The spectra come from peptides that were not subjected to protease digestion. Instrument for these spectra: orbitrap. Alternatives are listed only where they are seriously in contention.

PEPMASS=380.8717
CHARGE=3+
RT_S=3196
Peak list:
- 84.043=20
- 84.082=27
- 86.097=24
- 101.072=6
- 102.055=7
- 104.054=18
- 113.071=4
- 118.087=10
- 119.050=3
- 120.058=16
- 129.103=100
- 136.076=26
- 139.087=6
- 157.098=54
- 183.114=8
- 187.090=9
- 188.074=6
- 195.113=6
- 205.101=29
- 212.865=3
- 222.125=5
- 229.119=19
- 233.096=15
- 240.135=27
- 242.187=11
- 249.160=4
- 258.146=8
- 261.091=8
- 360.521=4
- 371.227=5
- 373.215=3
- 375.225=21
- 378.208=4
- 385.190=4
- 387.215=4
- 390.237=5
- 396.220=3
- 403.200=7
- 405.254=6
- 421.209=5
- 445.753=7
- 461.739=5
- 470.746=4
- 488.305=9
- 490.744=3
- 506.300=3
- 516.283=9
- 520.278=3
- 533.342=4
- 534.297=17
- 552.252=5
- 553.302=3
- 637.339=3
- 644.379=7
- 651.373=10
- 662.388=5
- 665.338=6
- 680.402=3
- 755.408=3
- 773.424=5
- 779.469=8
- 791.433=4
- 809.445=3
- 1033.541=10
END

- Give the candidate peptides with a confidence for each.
  TMEKYLKEV 99%

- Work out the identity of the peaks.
  a2 205.101, K-NH3 immonium 84.082, Y immonium 136.076, L/I immonium 86.097, y3 375.225, E-H2O immonium 84.043, y2-H2O 229.119, M immonium 104.054, internal EKYL 534.297, b2 233.096, y5 651.373, y1 118.087, y4 488.305, y6 779.469, y7-H2O++ 445.753, E immonium 102.055, internal EKY-H2O 403.200, internal KYL 405.254, internal LKE 371.227, y6++ 390.237, internal MEKY 552.252, internal EKY 421.209, y8++ 520.278

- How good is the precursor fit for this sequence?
  Theoretical m/z 380.8705; mass error +3.2 ppm.